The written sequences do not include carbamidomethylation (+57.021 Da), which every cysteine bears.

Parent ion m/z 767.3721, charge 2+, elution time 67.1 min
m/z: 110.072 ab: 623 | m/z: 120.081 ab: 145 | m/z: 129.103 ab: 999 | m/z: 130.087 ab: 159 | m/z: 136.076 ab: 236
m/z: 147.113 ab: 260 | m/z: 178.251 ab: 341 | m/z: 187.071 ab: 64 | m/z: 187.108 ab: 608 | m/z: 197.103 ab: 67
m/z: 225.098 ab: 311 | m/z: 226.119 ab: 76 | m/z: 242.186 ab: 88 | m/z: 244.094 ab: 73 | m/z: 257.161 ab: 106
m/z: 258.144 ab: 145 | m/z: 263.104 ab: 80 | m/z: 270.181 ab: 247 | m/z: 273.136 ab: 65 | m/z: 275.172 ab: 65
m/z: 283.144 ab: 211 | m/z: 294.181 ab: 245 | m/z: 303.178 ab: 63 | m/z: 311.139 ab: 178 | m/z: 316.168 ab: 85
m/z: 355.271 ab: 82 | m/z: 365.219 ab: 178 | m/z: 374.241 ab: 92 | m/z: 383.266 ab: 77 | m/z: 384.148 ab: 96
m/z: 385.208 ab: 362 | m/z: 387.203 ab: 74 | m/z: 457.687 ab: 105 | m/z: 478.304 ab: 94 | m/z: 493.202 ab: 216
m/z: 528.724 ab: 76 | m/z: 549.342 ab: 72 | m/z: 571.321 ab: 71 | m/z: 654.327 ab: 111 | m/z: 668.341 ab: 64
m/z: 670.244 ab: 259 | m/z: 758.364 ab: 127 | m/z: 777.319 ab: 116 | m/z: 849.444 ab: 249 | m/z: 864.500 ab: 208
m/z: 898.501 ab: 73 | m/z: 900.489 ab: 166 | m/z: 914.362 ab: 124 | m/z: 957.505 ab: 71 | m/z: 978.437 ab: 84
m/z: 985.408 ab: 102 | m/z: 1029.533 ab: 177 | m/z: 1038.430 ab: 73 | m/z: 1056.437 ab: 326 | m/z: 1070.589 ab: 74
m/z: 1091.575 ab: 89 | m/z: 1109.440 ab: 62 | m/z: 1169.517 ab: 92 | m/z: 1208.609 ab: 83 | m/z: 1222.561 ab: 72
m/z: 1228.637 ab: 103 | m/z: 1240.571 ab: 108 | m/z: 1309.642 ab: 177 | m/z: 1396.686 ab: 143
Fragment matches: 147.113 y(1) | 294.181 y(2) | 365.219 y(3) | 478.304 y(4) | 549.342 y(5) | 864.500 y(8) | 1309.642 y(12) | 1396.686 y(13) | 225.098 b(2) | 670.244 b(6) | 384.148 b(7)++ | 914.362 b(8) | 457.687 b(8)++ | 985.408 b(9) | 493.202 b(9)++ | 1056.437 b(10) | 528.724 b(10)++ | 1169.517 b(11) | 1240.571 b(12) | 129.103 y(1)-H2O | 130.087 y(1)-NH3 | 1038.430 b(10)-H2O | 1222.561 b(12)-H2O | 197.103 a(2) | 758.364 precursor-H2O++ | 244.094 NE internal | 316.168 PFA internal | 387.203 PFAA internal | 571.321 PFAALA internal | 110.072 immonium H | 120.081 immonium F
Possible peptides:
- HSSDNEPFAALAFK, 99%
Mods: none
Chemical formula: C69H100N18O22
Theoretical neutral mass: 1532.7260 Da
Precursor error: +2.4 ppm
Explained intensity: 55%
Cleavages seen: 10 of 13
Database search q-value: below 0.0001
Protein match: Elongation factor G (fusA, Q2RFP4)
Location: 301-314
Species: Moorella thermoacetica
Probable second peptide in the scan: LKGEEGLIMVHIEPQSYVQK (3+, m/z 766.74): 242.186 b(2) | 275.172 y(2) | 374.241 y(3) | 849.444 y(7) | 1070.589 b(10) | 1091.575 y(9) | 1228.637 y(10)

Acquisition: The material is from Moorella thermoacetica ATCC 39073. The sample: strain: ATCC 39073. The digestion used trypsin. Instrument = Orbitrap Fusion Lumos; fragmentation = HCD.